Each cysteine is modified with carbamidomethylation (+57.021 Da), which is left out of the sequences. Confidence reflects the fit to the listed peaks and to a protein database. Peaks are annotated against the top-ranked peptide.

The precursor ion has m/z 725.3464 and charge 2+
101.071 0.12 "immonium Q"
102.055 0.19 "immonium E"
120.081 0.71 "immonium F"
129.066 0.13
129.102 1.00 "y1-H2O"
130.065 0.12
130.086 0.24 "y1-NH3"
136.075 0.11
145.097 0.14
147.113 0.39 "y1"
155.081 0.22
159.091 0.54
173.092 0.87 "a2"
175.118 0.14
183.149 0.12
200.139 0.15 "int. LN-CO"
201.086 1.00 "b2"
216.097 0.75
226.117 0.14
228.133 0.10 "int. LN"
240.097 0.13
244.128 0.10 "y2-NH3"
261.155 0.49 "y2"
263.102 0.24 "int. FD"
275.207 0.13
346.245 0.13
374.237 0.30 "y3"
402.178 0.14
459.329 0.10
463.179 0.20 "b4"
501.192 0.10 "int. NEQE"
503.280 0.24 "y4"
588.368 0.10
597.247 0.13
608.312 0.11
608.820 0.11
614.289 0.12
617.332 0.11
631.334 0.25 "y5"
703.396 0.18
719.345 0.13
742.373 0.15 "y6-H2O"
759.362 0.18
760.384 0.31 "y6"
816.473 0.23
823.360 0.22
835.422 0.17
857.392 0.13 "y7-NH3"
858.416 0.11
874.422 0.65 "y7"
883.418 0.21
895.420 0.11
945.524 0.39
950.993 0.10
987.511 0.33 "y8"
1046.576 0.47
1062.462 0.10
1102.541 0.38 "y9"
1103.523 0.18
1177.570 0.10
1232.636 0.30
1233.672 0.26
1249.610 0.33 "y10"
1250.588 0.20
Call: AEFDLNEQEINK
Confidence in the match: 99%
Mods: none | Monoisotopic mass: 1448.6783 Da | Bond coverage: 10 of 11 | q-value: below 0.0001

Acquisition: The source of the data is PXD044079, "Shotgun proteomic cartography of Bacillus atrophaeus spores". Species: Bacillus atrophaeus ATCC 9372. Sample conditions: strain: ATCC 9372; material: spores; extract: SDS-PAGE single band, trypsin digest. The protein sample was treated with trypsin for digestion. Data were collected on Q Exactive HF.